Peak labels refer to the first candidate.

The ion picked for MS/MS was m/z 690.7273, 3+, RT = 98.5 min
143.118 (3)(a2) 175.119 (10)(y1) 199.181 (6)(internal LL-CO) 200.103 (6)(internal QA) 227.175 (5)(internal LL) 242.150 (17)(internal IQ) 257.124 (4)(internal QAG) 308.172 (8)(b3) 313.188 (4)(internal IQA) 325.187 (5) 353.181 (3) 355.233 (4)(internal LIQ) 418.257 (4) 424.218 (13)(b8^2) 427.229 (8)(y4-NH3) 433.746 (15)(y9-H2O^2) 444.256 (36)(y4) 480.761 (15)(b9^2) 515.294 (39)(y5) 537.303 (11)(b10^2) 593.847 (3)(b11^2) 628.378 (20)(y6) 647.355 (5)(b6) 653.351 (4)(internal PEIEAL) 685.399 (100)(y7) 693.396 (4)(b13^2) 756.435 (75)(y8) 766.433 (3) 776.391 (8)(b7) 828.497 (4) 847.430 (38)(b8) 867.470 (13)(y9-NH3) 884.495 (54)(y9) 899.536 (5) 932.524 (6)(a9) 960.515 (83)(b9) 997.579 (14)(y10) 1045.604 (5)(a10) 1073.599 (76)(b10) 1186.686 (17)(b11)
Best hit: GLHPEIEALLIQAGIAPTAR
Confidence: secure
Modified residues: none
Intensity explained: 97%
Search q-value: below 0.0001
From protein: Ribosomal RNA small subunit methyltransferase A (rsmA, A1B0G4)
Precursor neutral mass: 2069.160 Da

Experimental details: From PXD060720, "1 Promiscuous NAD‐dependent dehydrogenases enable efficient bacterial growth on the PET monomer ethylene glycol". Material from Paracoccus denitrificans SD1 was analysed. Recorded for this sample: material: cells. Proteolysis: trypsin. Mass spectrometer Orbitrap Exploris 480, fragmentation HCD.